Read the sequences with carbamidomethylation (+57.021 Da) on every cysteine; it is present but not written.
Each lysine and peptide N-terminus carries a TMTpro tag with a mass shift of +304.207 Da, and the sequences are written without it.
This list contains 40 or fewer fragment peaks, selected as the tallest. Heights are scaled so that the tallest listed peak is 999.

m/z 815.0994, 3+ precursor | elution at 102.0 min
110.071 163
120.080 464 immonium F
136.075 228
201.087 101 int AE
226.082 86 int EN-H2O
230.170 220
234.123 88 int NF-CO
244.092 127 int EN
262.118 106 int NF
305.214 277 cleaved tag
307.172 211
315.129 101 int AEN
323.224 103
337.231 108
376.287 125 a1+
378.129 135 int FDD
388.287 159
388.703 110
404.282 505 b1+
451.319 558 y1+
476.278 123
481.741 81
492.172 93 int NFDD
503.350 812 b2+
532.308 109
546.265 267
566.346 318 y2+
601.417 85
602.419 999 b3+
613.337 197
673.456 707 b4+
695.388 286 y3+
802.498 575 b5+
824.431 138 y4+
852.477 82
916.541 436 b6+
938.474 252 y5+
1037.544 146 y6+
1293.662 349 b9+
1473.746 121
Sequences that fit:
1. VVVAENFDDIVNEEDK	very strong
Modified residues: only the fixed ones
Matched intensity: 77%
Bonds covered: 13 of 15
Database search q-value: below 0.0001
Precursor neutral mass: 2442.276 Da
Order not shown by the fragments: F7-D9

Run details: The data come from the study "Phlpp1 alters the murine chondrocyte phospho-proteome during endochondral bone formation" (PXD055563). The biological source of the sample is Mus musculus. Recorded for this sample: material: chondrocytes; extract: total protein (unenriched); fraction: 05. The protease here was trypsin. Instrument used: Orbitrap Fusion Lumos.